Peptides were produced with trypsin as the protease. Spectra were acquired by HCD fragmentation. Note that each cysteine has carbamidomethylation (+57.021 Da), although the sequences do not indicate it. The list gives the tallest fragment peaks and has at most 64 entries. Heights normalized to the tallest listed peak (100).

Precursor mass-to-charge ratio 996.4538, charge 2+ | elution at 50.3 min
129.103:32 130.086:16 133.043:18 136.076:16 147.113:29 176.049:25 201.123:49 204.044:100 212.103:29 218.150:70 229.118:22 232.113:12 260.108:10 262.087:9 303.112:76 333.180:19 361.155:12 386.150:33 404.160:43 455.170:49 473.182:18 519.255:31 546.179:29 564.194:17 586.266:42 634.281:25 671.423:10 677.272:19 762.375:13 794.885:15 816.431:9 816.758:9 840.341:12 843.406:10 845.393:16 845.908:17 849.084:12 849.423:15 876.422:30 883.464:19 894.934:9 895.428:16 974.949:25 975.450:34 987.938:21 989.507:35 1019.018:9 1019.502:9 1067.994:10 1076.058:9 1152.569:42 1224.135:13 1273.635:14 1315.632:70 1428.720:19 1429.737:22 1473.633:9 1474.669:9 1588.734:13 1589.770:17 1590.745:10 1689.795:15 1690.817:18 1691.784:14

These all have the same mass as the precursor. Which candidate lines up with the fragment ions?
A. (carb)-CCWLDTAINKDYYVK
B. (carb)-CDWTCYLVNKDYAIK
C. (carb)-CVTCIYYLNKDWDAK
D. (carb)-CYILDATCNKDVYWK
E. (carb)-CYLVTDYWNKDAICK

Answer: C, (carb)-CVTCIYYLNKDWDAK.

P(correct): 0.99
Fragment assignments:
| m/z | ion |
|---|---|
| 129.103 | y(1)-H2O |
| 130.086 | y(1)-NH3 |
| 133.043 | C(cam) immonium |
| 136.076 | Y immonium |
| 147.113 | y(1) |
| 176.049 | a(1) |
| 201.123 | y(2)-NH3 |
| 204.044 | b(1) |
| 218.150 | y(2) |
| 262.087 | int TC |
| 303.112 | b(2) |
| 333.180 | y(3) |
| 361.155 | int VTC |
| 386.150 | b(3)-H2O |
| 404.160 | b(3) |
| 519.255 | y(4) |
| 546.179 | b(4)-H2O |
| 564.194 | b(4) |
| 634.281 | y(5) |
| 677.272 | b(5) |
| 762.375 | y(6) |
| 794.885 | y(12)(2+) |
| 840.341 | b(6) |
| 845.393 | y(13)(2+) |
| 876.422 | y(7) |
| 894.934 | y(14)(2+) |
| 895.428 | y(14)(2+) iso1 |
| 987.938 | prec-NH3(2+) |
| 989.507 | y(8) |
| 1152.569 | y(9) |
| 1315.632 | y(10) |
| 1428.720 | y(11) |
| 1473.633 | b(11) |
| 1588.734 | y(12) |
| 1689.795 | y(13) |